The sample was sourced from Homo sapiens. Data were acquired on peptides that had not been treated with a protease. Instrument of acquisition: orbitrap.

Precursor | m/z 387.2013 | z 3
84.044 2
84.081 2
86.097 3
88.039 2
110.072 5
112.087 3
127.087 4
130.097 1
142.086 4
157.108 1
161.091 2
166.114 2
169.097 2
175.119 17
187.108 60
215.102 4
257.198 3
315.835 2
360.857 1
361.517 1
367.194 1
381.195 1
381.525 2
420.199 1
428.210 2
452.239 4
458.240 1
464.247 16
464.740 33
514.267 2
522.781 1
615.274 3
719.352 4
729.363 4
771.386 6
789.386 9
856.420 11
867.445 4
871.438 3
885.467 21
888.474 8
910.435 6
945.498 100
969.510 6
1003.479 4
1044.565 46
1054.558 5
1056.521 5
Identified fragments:
175.119: y_1
166.114: y_2²⁺
888.474: y_7
945.498: y_8
315.835: y_8³⁺
1044.565: y_9
522.781: y_9²⁺
215.102: b_2
157.108: y_1-H2O
464.247: y_8-H2O²⁺
464.740: y_8-NH3²⁺
88.039: a_1
187.108: a_2
381.195: precursor-H2O³⁺
381.525: precursor-NH3³⁺
84.044: imm(E-H2O)
112.087: imm(R-NH3)
Sequence: DVGGQRSERR
ID confidence: 75%